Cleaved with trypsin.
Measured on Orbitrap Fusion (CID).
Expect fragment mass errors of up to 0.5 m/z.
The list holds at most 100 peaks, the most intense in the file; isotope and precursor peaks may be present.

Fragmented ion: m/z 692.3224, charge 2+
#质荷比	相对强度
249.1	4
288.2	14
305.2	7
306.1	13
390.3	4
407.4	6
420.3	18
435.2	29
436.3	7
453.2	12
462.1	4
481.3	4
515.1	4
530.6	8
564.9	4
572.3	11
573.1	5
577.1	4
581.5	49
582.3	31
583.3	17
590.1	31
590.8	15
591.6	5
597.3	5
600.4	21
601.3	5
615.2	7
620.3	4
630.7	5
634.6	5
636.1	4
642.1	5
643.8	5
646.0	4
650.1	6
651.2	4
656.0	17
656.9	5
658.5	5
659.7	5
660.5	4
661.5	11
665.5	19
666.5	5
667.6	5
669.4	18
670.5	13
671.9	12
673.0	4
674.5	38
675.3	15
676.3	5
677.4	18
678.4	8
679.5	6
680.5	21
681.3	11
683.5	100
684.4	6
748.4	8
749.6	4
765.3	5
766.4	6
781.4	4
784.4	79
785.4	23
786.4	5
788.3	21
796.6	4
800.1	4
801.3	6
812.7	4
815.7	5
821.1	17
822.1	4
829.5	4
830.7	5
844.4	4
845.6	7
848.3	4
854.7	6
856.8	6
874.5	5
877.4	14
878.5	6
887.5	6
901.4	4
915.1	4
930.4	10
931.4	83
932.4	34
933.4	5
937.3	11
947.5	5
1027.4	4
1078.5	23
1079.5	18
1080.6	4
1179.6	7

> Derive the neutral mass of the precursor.
The calculation (m/z − 1.00728) × 2 returns 1382.630 Da.

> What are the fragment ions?
b3-H2O+ or y3-NH3+ at 288.2, y3+ at 305.2, b3+ at 306.1, y4+ at 420.3, b4-H2O+ at 435.2, b4-H2O+ isotope at 436.3, b4+ at 453.2, a5+ at 572.3, y10-H2O++ at 581.5, y5+ at 583.3, y10++ at 590.1, b5+ at 600.4, b5+ isotope at 601.3, b6-H2O+ at 669.4, precursor-H2O++ at 683.5, y7-H2O+ at 766.4, y7+ at 784.4, y7+ isotope at 785.4, y8+ at 931.4, y8+ isotope at 932.4, b8-NH3+ at 947.5, y9+ at 1078.5, b9+ at 1079.5, b9+ isotope at 1080.6, y10+ at 1179.6

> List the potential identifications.
GFTFFSNYDSAK
Match probability: 0.99

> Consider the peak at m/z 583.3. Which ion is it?
The annotation at m/z 583.3 is y5+, which stands for the last 5 residues (YDSAK), charge 1+.

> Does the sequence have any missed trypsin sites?
No missed sites.

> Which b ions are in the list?
b3, b4, b5 and b9.